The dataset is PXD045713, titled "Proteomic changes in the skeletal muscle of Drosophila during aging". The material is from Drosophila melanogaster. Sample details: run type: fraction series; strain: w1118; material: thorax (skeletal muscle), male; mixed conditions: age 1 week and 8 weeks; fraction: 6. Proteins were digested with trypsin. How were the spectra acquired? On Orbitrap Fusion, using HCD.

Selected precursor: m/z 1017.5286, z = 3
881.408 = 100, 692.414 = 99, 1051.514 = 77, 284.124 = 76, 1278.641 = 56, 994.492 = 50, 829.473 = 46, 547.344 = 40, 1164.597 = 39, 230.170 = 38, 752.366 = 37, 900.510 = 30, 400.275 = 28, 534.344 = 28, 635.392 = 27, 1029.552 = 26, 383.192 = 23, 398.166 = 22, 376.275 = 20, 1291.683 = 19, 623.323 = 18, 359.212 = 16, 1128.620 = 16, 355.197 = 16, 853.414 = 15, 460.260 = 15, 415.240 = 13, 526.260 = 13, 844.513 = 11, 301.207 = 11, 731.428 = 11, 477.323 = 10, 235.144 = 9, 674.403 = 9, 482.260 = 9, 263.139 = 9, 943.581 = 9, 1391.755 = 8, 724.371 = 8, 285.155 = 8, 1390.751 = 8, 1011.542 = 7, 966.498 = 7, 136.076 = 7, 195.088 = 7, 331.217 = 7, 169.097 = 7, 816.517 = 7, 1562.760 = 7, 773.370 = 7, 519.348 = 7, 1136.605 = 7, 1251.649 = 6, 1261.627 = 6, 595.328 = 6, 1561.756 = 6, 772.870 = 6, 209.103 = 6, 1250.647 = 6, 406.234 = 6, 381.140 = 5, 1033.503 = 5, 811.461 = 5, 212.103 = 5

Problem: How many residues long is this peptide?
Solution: The peptide is 24 residues long.

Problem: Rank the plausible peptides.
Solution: (tmt)-ETYEEIGLNPADVVYVEAHGTGTK(tmt), probability 0.99

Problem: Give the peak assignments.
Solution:
Y immonium: 136.076
int PA: 169.097
int HG: 195.088
int AH: 209.103
int NP: 212.103
cleaved tag: 230.170
int VY-CO: 235.144
int VY: 263.139
int PAD: 284.124
int GLN: 285.155
a1: 331.217
b1: 359.212
y1: 376.275
int PADV: 383.192
int NPAD: 398.166
y6-H2O 2+: 406.234
y6 2+: 415.240
b2: 460.260
y2: 477.323
int PADVV: 482.260
y3: 534.344
a3: 595.328
b3: 623.323
y4: 635.392
y5-H2O: 674.403
y5: 692.414
a4: 724.371
b4: 752.366
y6-H2O: 811.461
y6: 829.473
a5: 853.414
b5: 881.408
y7: 900.510
a6: 966.498
b6: 994.492
y8: 1029.552
b7-H2O: 1033.503
b7: 1051.514
y9: 1128.620
a8: 1136.605
b8: 1164.597
a9: 1250.647
a9 isotope: 1251.649
b9: 1278.641
y10: 1291.683
y11: 1390.751
y11 isotope: 1391.755
b12: 1561.756
b12 isotope: 1562.760

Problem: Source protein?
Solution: Fatty acid synthase (FASN1, B7Z001), residues 415 to 438; number of other genes with the same peptide: 1.